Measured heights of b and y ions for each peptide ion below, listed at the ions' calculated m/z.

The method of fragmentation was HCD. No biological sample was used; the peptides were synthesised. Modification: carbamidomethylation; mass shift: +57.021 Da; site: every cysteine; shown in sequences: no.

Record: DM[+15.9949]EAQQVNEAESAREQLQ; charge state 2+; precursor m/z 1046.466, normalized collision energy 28
147.0764: 170 (y1)
260.1605: 220 (y2)
263.0696: 509 (b2)
388.2191: 30 (y3)
392.1122: 719 (b3)
463.1493: 699 (b4)
517.2617: 20 (y4)
591.2079: 370 (b5)
673.3628: 350 (y5)
719.2665: 380 (b6)
744.3999: 230 (y6)
751.3657: 20 (y13++)
788.3388: 10 (b14++)
815.3950: 50 (y14++)
818.3349: 440 (b7)
831.4319: 689 (y7)
850.9136: 20 (y15++)
852.8601: 20 (b15++)
916.8894: 60 (b16++)
932.3778: 50 (b8)
960.4745: 460 (y8)
973.4315: 70 (b17++)
1031.5116: 589 (y9)
1061.4204: 100 (b9)
1132.4575: 40 (b10)
1160.5542: 300 (y10)
1261.5001: 30 (b11)
1274.5972: 999 (y11)
1373.6655: 380 (y12)
1501.7241: 180 (y13)
1629.7827: 40 (y14)

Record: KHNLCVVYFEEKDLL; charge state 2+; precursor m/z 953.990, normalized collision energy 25
266.1612: 100 (b2)
488.3079: 75 (y4)
493.2881: 50 (b4)
578.3002: 50 (y9++)
617.3505: 75 (y5)
746.3931: 50 (y6)
752.3872: 75 (b6)
774.3874: 100 (b12++)
831.9009: 524 (b13++)
851.4556: 150 (b7)
888.4429: 999 (b14++)
889.9427: 400 (y14++)
893.4615: 75 (y7)
1014.5189: 75 (b8)
1056.5248: 75 (y8)
1155.5933: 50 (y9)
1161.5874: 75 (b9)
1290.6300: 75 (b10)
1419.6726: 50 (b11)

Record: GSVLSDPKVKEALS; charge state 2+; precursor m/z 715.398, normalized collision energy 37
106.0499: 64 (y1)
145.0608: 161 (b2)
219.1339: 258 (y2)
244.1292: 999 (b3)
357.2133: 226 (b4)
436.2660: 290 (y8++)
444.2453: 64 (b5)
547.3086: 354 (y5)
593.8375: 64 (y11++)
606.3351: 32 (b12++)
646.3770: 161 (y6)
774.4720: 64 (y7)
784.4199: 97 (b8)
871.5247: 741 (y8)
883.4883: 97 (b9)
1073.5837: 97 (y10)
1140.6259: 32 (b11)
1186.6677: 64 (y11)
1211.6631: 64 (b12)

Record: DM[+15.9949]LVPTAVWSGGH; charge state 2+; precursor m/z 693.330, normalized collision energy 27
156.0768: 50 (y1)
263.0696: 390 (b2)
357.1517: 50 (y4)
376.1537: 699 (b3)
456.2221: 30 (y9++)
475.2221: 240 (b4)
543.2310: 70 (y5)
642.2994: 40 (y6)
713.3365: 20 (y7)
814.3842: 20 (y8)
911.4370: 999 (y9)
1010.5054: 70 (y10)
1123.5895: 40 (y11)

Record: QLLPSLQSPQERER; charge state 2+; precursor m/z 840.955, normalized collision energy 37
175.1190: 420 (y1)
242.1499: 999 (b2)
304.1616: 100 (y2)
355.2340: 440 (b3)
460.2627: 160 (y3)
515.2573: 30 (y8++)
539.3188: 20 (b5)
571.7993: 70 (y9++)
589.3052: 20 (y4)
615.3153: 50 (y10++)
663.8417: 969 (y11++)
720.3837: 360 (y12++)
776.9257: 90 (y13++)
814.4166: 140 (y6)
901.4486: 140 (y7)
1029.5072: 90 (y8)
1142.5913: 30 (y9)
1229.6233: 30 (y10)
1326.6760: 490 (y11)
1439.7601: 30 (y12)
1506.7911: 40 (b13)

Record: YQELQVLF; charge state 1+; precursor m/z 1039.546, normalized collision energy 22
292.1292: 80 (b2)
421.1718: 120 (b3)
506.2973: 150 (y4)
534.2559: 150 (b4)
619.3813: 40 (y5)
662.3144: 370 (b5)
761.3828: 999 (b6)
874.4669: 859 (b7)

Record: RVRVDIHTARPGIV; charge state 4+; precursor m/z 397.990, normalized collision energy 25
118.0863: 280 (y1)
231.1703: 10 (y2)
292.8436: 120 (b7+++)
313.6903: 549 (b5++)
326.5262: 40 (b8+++)
357.2189: 200 (y7++)
370.2323: 120 (b6++)
385.2445: 30 (y4)
402.2389: 100 (b10+++)
425.7483: 40 (y8++)
438.7617: 300 (b7++)
453.5970: 490 (b12+++)
482.2903: 999 (y9++)
491.2917: 869 (b13+++)
541.3456: 40 (y5)
612.3828: 110 (y6)
713.4304: 120 (y7)

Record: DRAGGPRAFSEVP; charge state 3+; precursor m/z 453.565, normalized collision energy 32
116.0706: 509 (y1)
215.1390: 10 (y2)
355.6883: 10 (b7++)
464.7410: 20 (b9++)
508.2570: 60 (b10++)
508.7616: 30 (y10++)
572.7783: 999 (b11++)
622.3126: 100 (b12++)

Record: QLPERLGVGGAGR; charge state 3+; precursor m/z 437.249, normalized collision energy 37
152.0924: 20 (y3++)
175.1190: 480 (y1)
232.1404: 60 (y2)
242.1499: 50 (b2)
303.1775: 80 (y3)
360.1990: 60 (y4)
397.7296: 30 (b7++)
417.2205: 310 (y5)
421.7514: 190 (y9++)
486.2727: 140 (y10++)
516.2889: 60 (y6)
534.7991: 999 (y11++)
573.3104: 170 (y7)
686.3944: 130 (y8)
794.4519: 110 (b7)

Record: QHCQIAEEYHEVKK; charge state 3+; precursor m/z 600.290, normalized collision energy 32
147.1128: 999 (y1)
266.1248: 253 (b2)
275.2078: 360 (y2)
277.6106: 40 (b4++)
320.6925: 346 (y5++)
334.1527: 40 (b5++)
374.2762: 293 (y3)
402.2242: 386 (y6++)
426.1554: 293 (b3)
434.1925: 27 (b7++)
466.7455: 186 (y7++)
503.3188: 373 (y4)
531.2667: 160 (y8++)
554.2140: 200 (b4)
566.7853: 480 (y9++)
623.3273: 200 (y10++)
640.3777: 613 (y5)
667.2980: 107 (b5)
687.3566: 107 (y11++)
713.2962: 53 (b11++)
738.3351: 80 (b6)
767.3719: 626 (y12++)
803.4410: 426 (y6)
826.8779: 293 (b13++)
835.9014: 93 (y13++)
867.3777: 67 (b7)
932.4836: 346 (y7)
996.4203: 53 (b8)
1061.5262: 413 (y8)
1132.5634: 466 (y9)
1159.4836: 53 (b9)
1245.6473: 133 (y10)

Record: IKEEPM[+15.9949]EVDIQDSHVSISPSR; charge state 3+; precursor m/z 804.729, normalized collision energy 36
175.1190: 130 (y1)
242.1863: 170 (b2)
262.1510: 20 (y2)
299.1658: 20 (b5++)
359.2037: 200 (y3)
371.2289: 210 (b3)
441.7432: 70 (y8++)
446.2358: 370 (y4)
485.2592: 70 (y9++)
500.2715: 80 (b4)
542.7727: 30 (y10++)
559.3198: 140 (y5)
606.8020: 30 (y11++)
646.3519: 999 (y6)
663.3441: 90 (y12++)
720.8575: 70 (y13++)
744.3597: 20 (b6)
745.4203: 490 (y7)
770.3917: 30 (y14++)
834.9130: 30 (y15++)
873.4022: 20 (b7)
882.4792: 180 (y8)
908.4307: 20 (y16++)
956.9571: 50 (y17++)
969.5112: 310 (y9)
1084.5382: 230 (y10)
1087.4976: 60 (b9)
1212.5967: 260 (y11)
1325.6808: 130 (y12)
1440.7078: 220 (y13)
1539.7761: 70 (y14)
1668.8187: 30 (y15)

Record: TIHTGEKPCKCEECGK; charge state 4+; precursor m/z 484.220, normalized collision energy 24
215.1390: 107 (b2)
352.1979: 36 (b3)
389.8246: 36 (y9+++)
494.5442: 71 (y12+++)
528.2268: 214 (y13+++)
573.9131: 999 (y14+++)
584.2332: 143 (y9++)

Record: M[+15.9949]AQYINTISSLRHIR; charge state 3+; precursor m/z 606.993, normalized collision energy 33
175.1190: 240 (y1)
219.0798: 130 (b2)
288.2030: 20 (y2)
347.1384: 180 (b3)
425.2619: 40 (y3)
434.7592: 40 (y7++)
491.3012: 60 (y8++)
541.8251: 100 (y9++)
598.8466: 599 (y10++)
655.3886: 649 (y11++)
736.9202: 999 (y12++)
800.9495: 719 (y13++)
836.4681: 320 (y14++)
838.3763: 20 (b7)

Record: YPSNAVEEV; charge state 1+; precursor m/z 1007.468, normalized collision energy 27
247.1288: 20 (y2)
261.1234: 100 (b2)
348.1554: 60 (b3)
376.1714: 40 (y3)
462.1983: 180 (b4)
475.2399: 30 (y4)
533.2354: 619 (b5)
632.3038: 999 (b6)
660.3199: 60 (y6)
747.3519: 30 (y7)
761.3464: 679 (b7)
844.4047: 260 (y8)
890.3890: 629 (b8)